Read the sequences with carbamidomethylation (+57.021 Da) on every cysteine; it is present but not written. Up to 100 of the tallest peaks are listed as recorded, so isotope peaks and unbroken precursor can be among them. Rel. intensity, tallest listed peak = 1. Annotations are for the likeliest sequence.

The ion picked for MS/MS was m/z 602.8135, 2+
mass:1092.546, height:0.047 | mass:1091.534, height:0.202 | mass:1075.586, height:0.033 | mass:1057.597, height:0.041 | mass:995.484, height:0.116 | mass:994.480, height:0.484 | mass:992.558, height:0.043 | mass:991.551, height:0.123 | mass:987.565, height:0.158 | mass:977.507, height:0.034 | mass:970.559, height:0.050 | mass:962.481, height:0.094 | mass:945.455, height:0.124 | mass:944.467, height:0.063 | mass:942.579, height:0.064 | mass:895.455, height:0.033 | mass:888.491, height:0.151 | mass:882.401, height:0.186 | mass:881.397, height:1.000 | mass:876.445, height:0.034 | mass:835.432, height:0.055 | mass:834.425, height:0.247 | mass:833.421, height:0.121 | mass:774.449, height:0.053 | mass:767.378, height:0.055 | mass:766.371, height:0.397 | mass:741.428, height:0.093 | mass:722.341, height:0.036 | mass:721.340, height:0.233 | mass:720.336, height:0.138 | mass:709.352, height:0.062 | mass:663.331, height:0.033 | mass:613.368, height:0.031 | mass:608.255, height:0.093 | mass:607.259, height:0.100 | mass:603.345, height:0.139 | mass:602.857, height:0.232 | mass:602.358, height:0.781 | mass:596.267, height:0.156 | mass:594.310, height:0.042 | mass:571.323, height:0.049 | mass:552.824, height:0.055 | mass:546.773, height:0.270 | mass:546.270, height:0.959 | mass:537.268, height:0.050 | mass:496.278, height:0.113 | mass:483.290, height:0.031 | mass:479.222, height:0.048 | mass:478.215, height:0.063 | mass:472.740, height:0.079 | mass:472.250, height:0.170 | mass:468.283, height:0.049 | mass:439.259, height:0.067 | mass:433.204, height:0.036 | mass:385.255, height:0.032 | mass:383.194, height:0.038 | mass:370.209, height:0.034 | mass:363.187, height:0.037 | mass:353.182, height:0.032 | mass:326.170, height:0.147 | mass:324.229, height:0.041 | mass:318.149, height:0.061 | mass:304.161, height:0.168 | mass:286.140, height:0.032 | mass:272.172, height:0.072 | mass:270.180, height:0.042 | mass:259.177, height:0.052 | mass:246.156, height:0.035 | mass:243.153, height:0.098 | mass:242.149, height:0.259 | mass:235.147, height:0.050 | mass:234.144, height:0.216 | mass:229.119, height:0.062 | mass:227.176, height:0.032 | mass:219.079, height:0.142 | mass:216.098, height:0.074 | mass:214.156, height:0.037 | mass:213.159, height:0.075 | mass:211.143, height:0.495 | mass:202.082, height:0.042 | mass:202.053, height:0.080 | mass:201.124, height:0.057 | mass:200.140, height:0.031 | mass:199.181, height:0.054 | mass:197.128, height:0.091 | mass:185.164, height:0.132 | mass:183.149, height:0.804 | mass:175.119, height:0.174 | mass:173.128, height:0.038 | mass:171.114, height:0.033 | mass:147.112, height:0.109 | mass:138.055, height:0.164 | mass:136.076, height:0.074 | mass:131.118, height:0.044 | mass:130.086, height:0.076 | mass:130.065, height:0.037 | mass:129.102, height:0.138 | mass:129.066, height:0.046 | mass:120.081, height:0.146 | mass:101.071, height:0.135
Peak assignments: 175.12 is y1, 304.16 is y2, 433.20 is y3, 596.27 is y4, 709.35 is y5, 766.37 is y6, 881.40 is y7, 994.48 is y8, 1091.53 is y9, 546.27 is y9²⁺, 211.14 is b2, 324.23 is b3, 439.26 is b4, 496.28 is b5, 537.27 is y9-H2O²⁺, 183.15 is a2, 468.28 is a5, 171.11 is int(GL), 201.12 is int(ID-CO), 229.12 is int(ID), 286.14 is int(IDG), 326.17 is int(PID), 383.19 is int(PIDG), 136.08 is Y immonium, 546.77 is y9²⁺+i, 767.38 is y6+i, 882.40 is y7+i, 995.48 is y8+i, 1092.55 is y9+i
Matches: {"LPIDGLYEER": 0.99}
Modifications: none; Elemental formula: C54H85N13O18; Precursor error: -0.9 ppm; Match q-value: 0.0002; Precursor neutral mass: 1203.612 Da; Order not fixed by the main ion series: none

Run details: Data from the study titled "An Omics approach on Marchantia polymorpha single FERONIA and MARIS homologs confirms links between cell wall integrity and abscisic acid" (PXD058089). The material is from Marchantia polymorpha. The sample: run type: fraction series; material: thallus with rhizoids; pooled conditions: Tak-1, Tak-2, Mpfer-1, Mpmri-1; extract: strong cation exchange fractionation; fraction: SCX fraction 6. The proteins had been digested by trypsin. The measurements used Q Exactive Plus as the mass spectrometer and HCD for fragmentation.